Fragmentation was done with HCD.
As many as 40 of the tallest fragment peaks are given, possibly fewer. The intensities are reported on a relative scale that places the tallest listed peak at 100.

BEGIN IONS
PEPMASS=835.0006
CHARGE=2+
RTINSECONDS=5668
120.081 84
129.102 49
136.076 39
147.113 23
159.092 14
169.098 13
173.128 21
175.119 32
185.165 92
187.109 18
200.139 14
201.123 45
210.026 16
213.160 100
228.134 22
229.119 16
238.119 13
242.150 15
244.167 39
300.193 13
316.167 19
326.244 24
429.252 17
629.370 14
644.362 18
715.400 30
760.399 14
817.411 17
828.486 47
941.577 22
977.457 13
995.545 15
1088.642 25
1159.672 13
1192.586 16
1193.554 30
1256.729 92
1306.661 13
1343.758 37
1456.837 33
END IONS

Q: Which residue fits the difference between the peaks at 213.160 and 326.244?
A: The gap equals 113.084 and corresponds to leucine or isoleucine (L/I), which has a residue mass of 113.084.

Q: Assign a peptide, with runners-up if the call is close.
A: IVLSPAFILAAESLPK
Estimated confidence: 99%

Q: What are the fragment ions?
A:
y(1)+ +K 147.113
y(2)+ +P 244.167
y(6)+ 644.362
y(7)+ +A 715.400
y(8)+ +L 828.486
y(9)+ +I 941.577
y(10)+ +F 1088.642
y(11)+ +A 1159.672
y(12)+ +P 1256.729
y(13)+ +S 1343.758
y(14)+ +L 1456.837
b(2)+ +IV 213.160
b(3)+ +L 326.244
y(1)-H2O+ 129.102
a(2)+ 185.165
PA internal 169.098
LS-CO internal 173.128
LS internal 201.123
VLS internal 300.193
PAF internal 316.167
PAFI internal 429.252
imm. F 120.081

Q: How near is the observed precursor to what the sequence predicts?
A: theoretical_mz=835.0004; error=+0.3 ppm.

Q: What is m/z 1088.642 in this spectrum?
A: The peak at m/z 1088.642 is assigned to y(10)+, which represents the last 10 residues (FILAAESLPK), charge 1+.